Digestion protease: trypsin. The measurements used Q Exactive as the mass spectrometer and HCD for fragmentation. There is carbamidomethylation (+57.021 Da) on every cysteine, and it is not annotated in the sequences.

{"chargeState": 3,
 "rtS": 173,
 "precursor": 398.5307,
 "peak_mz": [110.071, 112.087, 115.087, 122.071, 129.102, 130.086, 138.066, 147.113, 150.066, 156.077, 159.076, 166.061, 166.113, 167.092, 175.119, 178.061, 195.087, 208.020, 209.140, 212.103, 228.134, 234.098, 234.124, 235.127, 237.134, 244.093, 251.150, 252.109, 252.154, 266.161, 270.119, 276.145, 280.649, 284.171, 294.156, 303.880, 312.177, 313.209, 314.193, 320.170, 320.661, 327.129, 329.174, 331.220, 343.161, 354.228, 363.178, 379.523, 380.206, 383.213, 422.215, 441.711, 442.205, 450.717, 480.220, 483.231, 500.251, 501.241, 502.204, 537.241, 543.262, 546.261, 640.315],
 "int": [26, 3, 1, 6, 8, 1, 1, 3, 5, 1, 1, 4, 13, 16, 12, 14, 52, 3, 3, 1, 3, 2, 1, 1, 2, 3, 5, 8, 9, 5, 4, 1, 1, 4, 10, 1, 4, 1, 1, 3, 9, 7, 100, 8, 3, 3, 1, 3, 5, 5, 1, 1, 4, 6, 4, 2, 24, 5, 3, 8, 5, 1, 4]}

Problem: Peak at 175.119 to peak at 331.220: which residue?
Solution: The observed gap, 156.101, agrees with the residue mass of arginine (R), 156.101.

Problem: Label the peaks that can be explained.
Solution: 175.119 y1; 331.220 y2; 166.113 y2^2; 280.649 y4^2; 329.174 y5^2; 450.717 y7^2; 500.251 y8^2; 379.523 y9^3; 195.087 b2; 294.156 b3; 422.215 b4; 537.241 b5; 313.209 y2-18; 314.193 y2-17; 543.262 y4-17; 640.315 y5-17; 320.170 y5-18^2; 320.661 y5-17^2; 441.711 y7-18^2; 442.205 y7-17^2; 276.145 b3-18; 167.092 a2; 266.161 a3; 209.140 internal HV-28; 212.103 internal PN; 228.134 internal VQ; 237.134 internal HV; 244.093 internal QD; 327.129 internal DPN; 343.161 internal VQD; 480.220 internal HVQD; 483.231 internal PNDR; 110.071 H immonium; 112.087 R-17 immonium

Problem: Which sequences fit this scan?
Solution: GHVQDPNDRR
Confidence: 0.99